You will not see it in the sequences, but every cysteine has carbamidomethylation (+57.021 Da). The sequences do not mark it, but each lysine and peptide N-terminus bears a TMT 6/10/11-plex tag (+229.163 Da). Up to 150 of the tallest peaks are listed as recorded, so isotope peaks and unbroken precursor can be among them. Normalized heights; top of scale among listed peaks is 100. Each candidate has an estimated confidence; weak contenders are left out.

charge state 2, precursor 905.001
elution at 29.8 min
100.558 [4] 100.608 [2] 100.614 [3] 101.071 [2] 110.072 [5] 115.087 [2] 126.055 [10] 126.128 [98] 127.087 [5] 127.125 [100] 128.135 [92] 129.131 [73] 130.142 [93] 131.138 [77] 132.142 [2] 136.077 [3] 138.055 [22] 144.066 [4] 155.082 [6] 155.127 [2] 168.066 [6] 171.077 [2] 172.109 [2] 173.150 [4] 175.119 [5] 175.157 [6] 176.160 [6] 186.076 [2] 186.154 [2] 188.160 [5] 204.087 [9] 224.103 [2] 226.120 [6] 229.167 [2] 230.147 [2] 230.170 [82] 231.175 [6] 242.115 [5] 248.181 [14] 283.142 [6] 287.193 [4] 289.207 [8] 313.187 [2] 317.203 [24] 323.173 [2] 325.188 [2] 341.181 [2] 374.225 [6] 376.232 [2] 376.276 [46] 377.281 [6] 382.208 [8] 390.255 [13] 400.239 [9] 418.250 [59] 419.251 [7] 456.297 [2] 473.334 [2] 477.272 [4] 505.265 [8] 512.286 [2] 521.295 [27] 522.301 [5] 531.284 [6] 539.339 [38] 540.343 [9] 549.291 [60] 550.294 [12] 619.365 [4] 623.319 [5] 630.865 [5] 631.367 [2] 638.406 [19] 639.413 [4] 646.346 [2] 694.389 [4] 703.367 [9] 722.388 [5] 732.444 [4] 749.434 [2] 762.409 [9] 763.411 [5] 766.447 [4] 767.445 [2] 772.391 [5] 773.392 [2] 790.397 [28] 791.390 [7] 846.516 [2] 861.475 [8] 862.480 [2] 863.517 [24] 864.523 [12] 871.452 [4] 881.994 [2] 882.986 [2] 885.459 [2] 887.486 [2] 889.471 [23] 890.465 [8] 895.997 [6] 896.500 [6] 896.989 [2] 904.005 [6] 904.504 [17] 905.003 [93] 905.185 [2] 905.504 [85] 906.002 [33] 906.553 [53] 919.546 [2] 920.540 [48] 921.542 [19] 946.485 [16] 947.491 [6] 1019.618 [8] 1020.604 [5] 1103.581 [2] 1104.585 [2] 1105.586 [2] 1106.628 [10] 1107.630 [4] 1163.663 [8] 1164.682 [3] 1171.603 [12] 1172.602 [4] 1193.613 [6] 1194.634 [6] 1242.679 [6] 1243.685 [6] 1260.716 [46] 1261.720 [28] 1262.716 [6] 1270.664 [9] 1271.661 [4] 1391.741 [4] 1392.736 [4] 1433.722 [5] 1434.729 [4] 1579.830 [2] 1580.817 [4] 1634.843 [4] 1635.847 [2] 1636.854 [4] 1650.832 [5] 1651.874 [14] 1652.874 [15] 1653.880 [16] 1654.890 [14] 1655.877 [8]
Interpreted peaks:
376.276,y1+ +K
539.339,y2+ +Y
638.406,y3+ +V
863.517,y5+ +PQ
920.540,y6+ +G
1019.618,y7+ +V
1106.628,y8+ +S
1163.663,y9+ +G
1260.716,y10+ +P
630.865,y10++
1391.741,y11+ +M
317.203,b1+ +S
418.250,b2+ +T
549.291,b3+ +M
646.346,b4+ +P
703.367,b5+ +G
790.397,b6+ +S
889.471,b7+ +V
946.485,b8+ +G
1171.603,b10+ +PQ
1270.664,b11+ +V
1433.722,b12+ +Y
749.434,y4-NH3+
400.239,b2-H2O+
531.284,b3-H2O+
772.391,b6-H2O+
871.452,b7-H2O+
289.207,a1+
390.255,a2+
521.295,a3+
861.475,a7+
1242.679,a11+
895.997,p-H2O++
905.003,p++
127.087,internal PG-CO
155.082,internal PG
224.103,internal PGS-H2O
226.120,internal PQ
242.115,internal PGS
283.142,internal GPQ
325.188,internal PQV
341.181,internal PGSV
382.208,internal VGPQ
101.071,imm. Q
136.077,imm. Y
230.170,whole tag
126.128,reporter ion
127.125,reporter ion
128.135,reporter ion
129.131,reporter ion
130.142,reporter ion
131.138,reporter ion
132.142,reporter ion isotope
231.175,whole tag isotope
377.281,y1+ isotope
419.251,b2+ isotope
522.301,a3+ isotope
540.343,y2+ isotope
550.294,b3+ isotope
631.367,y10++ isotope
639.413,y3+ isotope
773.392,b6-H2O+ isotope
862.480,a7+ isotope
864.523,y5+ isotope
896.500,p-H2O++ isotope
905.504,p++ isotope
906.002,p++ 2nd isotope
921.542,y6+ isotope
947.491,b8+ isotope
1107.630,y8+ isotope
1172.602,b10+ isotope
1243.685,a11+ isotope
1261.720,y10+ isotope
1262.716,y10+ 2nd isotope
1271.661,b11+ isotope
1392.736,y11+ isotope
1434.729,b12+ isotope
Top hit: STMPGSVGPQVYK
Estimated probability: 0.99
Modified residues: only the fixed ones; Chemical formula: C75[13C]8H135N17[15N]2O23S; Calculated monoisotopic mass: 1807.9908 Da; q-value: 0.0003; Species: Homo sapiens; Measured neutral mass: 1807.987 Da; Order not fixed by the main ion series: P9-Q10

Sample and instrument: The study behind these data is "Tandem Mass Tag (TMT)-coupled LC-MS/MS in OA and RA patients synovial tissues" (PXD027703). Organism: Homo sapiens. Cleaved with trypsin. Instrument: Q Exactive, HCD.